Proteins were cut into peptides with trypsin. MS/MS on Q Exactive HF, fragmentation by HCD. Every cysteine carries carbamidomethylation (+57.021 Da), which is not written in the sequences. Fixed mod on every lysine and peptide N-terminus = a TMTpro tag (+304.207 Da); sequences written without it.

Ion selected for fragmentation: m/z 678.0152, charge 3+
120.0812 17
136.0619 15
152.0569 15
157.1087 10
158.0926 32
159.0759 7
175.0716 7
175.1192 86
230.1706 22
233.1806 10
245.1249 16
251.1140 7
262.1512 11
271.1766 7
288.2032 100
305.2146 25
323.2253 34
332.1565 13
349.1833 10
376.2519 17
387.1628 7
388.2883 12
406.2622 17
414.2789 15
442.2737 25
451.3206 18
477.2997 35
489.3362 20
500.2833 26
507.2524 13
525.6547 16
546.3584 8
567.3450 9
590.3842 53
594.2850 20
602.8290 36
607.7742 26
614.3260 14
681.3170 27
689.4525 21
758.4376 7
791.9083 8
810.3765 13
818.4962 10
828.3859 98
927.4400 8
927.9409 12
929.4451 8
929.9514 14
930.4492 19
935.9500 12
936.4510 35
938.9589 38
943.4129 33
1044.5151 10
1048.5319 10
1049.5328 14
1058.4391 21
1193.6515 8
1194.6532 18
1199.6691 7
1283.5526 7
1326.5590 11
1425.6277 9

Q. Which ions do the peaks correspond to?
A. y1 +R (175.1192) | y2 +S (262.1512) | y3 +S (349.1833) | y5 +GT (507.2524) | y6 +S (594.2850) | y7 +S (681.3170) | y8 +F (828.3859) | y9 +D (943.4129) | y10 +D (1058.4391) | y11^2 +R (607.7742) | b1 +T (406.2622) | b2 +A (477.2997) | b3 +L (590.3842) | b4 +V (689.4525) | b5 +E (818.4962) | b8^2 +RDD (602.8290) | b12^2 (791.9083) | y1-18 (157.1087) | y1-17 (158.0926) | y2-17 (245.1249) | y3-17 (332.1565) | y8-18 (810.3765) | y12-17 (1326.5590) | y13-17 (1425.6277) | internal-GT (159.0759) | internal-SS (175.0716) | internal-RDD (387.1628) | Imm-F (120.0812) | cleaved tag (305.2146)

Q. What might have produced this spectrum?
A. TALVERDDFSSGTSSR [99%]

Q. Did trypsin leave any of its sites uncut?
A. The sequence shows 1: after R6.

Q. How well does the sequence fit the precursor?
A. Calc. m/z 678.0137, error +2.2 ppm.

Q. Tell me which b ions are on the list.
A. b1, b2, b3, b4, b5, b8 and b12.

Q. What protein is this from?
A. Glycerol-3-phosphate dehydrogenase, mitochondrial (Gpd2, Q64521), residues 95 to 110.